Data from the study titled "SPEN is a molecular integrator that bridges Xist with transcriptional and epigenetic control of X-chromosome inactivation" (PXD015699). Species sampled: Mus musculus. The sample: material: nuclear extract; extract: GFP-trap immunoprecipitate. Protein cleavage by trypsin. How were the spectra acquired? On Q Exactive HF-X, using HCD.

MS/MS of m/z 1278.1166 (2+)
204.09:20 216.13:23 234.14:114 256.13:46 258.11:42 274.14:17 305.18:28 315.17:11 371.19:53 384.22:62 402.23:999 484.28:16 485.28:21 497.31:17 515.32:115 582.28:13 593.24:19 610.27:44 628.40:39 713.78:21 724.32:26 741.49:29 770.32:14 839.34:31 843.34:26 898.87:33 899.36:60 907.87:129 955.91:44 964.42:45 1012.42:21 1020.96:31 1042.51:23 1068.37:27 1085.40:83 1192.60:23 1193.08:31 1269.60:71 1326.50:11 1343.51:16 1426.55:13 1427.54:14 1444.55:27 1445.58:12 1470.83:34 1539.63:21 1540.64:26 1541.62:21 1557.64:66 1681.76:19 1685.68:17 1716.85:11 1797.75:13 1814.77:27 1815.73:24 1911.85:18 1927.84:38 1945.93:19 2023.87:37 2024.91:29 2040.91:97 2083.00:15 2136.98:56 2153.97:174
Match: NGPGFHNDMDGNSTIQELLIPASK
Confidence: very strong, 99%
Mods: none
Chemical formula: C109H171N31O38S
Calculated monoisotopic mass: 2554.2122 Da
Precursor error: +2.5 ppm
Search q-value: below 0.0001
Source protein: Far upstream element (FUSE) binding protein 3 (Fubp3, Q3TIX6)
Location: 150-173
Species: Mus musculus
Precursor neutral mass: 2554.219 Da
Order taken from the database: N1-G2, P3-F5, M9-D10, G11-S13, S23-K24
Fragment assignments:
204.09 20 ?
216.13 23 y2-H2O
234.14 114 y2
256.13 46 internal PAS
258.11 42 internal QE
274.14 17 ?
305.18 28 y3
315.17 11 ?
371.19 53 internal IQE
384.22 62 y4-H2O
402.23 999 y4
484.28 16 internal IQEL
485.28 21 ?
497.31 17 y5-H2O
515.32 115 y5
582.28 13 a6
593.24 19 b6-NH3
610.27 44 b6
628.40 39 y6
713.78 21 b14-H2O²⁺
724.32 26 b7
741.49 29 y7
770.32 14 b15-H2O²⁺
839.34 31 b8
843.34 26 b16²⁺
898.87 33 b17-H2O²⁺
899.36 60 b17-NH3²⁺
907.87 129 b17²⁺
955.91 44 b18-NH3²⁺
964.42 45 b18²⁺
1012.42 21 ?
1020.96 31 b19²⁺
1042.51 23 ?
1068.37 27 b10-NH3
1085.40 83 b10
1192.60 23 y22²⁺
1193.08 31 ?
1269.60 71 precursor-NH3²⁺
1326.50 11 b13-NH3
1343.51 16 b13
1426.55 13 b14-H2O
1427.54 14 b14-NH3
1444.55 27 b14
1445.58 12 ?
1470.83 34 y14
1539.63 21 b15-H2O
1540.64 26 b15-H2O+i
1541.62 21 ?
1557.64 66 b15
1681.76 19 ?
1685.68 17 b16
1716.85 11 y16
1797.75 13 ?
1814.77 27 b17
1815.73 24 ?
1911.85 18 ?
1927.84 38 b18
1945.93 19 y18
2023.87 37 b19-NH3
2024.91 29 ?
2040.91 97 b19
2083.00 15 y19
2136.98 56 b20-NH3
2153.97 174 b20